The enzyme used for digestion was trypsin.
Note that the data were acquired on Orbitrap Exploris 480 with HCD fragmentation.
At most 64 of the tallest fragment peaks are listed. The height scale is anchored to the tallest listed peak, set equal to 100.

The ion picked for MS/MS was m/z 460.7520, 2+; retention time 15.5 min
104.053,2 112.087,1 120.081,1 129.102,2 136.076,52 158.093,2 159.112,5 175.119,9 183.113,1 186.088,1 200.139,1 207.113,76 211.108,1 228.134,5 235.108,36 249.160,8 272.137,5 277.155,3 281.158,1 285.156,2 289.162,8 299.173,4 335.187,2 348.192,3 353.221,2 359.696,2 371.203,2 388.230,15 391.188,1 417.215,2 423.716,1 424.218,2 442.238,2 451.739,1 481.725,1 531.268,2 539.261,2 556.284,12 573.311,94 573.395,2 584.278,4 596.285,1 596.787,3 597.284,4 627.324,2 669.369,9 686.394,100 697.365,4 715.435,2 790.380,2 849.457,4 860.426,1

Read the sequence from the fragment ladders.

A neutral mass of 919.489 Da follows from the precursor at m/z 460.7520 with charge 2+.

y series (read from the C-terminus; start 19.018, water plus a proton):
y1 175.119: +156.101 = R
y2 289.162: +114.043 = N
y3 388.230: +99.068 = V
y5 573.311: +185.081 = tentatively A + N, or G + Q, order unknown
y6 686.394: +113.083 = L/I
y7 849.457: +163.063 = Y
Final y -> MH+: 71.04 = A

The b ions, taken from the N-terminus, build up from a proton (1.007):
b2 235.108: +234.101 = tentatively A + Y, or F + S, or H + P, order unknown
b3 348.192: +113.084 = L/I

The steps fix AYL<185.081>VNR, where a mass stands for residues that they leave open. L stands for leucine or isoleucine, which have the same mass.

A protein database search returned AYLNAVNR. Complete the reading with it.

185.081 Da is NA, whose residues add up to 185.080.
The peptide's calculated mass is 919.488 Da.

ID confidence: 0.99
Peak labels:
m/z 112.087: immonium R-NH3
m/z 136.076: immonium Y
m/z 158.093: y1-NH3
m/z 175.119: y1
m/z 186.088: internal-NA
m/z 200.139: internal-LN-CO
m/z 207.113: a2
m/z 228.134: internal-LN
m/z 235.108: b2
m/z 249.160: internal-YL-CO
m/z 272.137: y2-NH3
m/z 277.155: internal-YL
m/z 285.156: internal-NAV
m/z 289.162: y2
m/z 299.173: internal-LNA
m/z 335.187: y6-NH3++
m/z 348.192: b3
m/z 371.203: y3-NH3
m/z 388.230: y3
m/z 442.238: y4-NH3
m/z 556.284: y5-NH3
m/z 573.311: y5
m/z 669.369: y6-NH3
m/z 686.394: y6
m/z 849.457: y7